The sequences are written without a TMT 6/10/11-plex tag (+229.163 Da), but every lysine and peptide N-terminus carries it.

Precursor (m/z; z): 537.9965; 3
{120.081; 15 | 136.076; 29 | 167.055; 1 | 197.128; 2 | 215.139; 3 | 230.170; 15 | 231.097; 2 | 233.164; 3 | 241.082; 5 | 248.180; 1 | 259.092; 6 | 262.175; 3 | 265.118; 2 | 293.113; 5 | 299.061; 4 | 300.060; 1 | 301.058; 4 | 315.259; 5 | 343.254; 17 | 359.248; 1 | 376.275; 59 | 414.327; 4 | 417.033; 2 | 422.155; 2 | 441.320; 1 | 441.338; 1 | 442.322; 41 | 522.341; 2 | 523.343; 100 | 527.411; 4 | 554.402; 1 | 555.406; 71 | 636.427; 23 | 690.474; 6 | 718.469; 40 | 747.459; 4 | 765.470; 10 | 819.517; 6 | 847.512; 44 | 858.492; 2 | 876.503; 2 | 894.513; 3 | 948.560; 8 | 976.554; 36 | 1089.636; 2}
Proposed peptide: LVLYEELFK (0.99)
Molecular formula: C73[13C]8H128N12[15N]2O19
Share of listed intensity explained: 95%
Observed mass: 1610.968 Da
Fragment assignments: 376.275: y1 +K, 523.343: y2 +F, 262.175: y2^2, 636.427: y3 +L, 765.470: y4 +E, 894.513: y5 +E, 343.254: b1 +L, 442.322: b2 +V, 555.406: b3 +L, 718.469: b4 +Y, 847.512: b5 +E, 976.554: b6 +E, 1089.636: b7 +L, 359.248: y1-NH3, 747.459: y4-H2O, 876.503: y5-H2O, 315.259: a1, 414.327: a2, 527.411: a3, 690.474: a4, 819.517: a5, 948.560: a6, 231.097: internal EE-CO, 241.082: internal EE-H2O, 259.092: internal EE, 265.118: internal YE-CO, 293.113: internal YE, 422.155: internal YEE, 120.081: imm F, 136.076: imm Y, 230.170: tag ion

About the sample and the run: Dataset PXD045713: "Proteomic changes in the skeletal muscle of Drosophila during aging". Species of origin: Drosophila melanogaster. Sample conditions: run type: fraction series; strain: w1118; material: thorax (skeletal muscle), male; mixed conditions: age 1 week and 8 weeks; fraction: 9. Protease used: trypsin. Data were collected with HCD fragmentation on Orbitrap Fusion.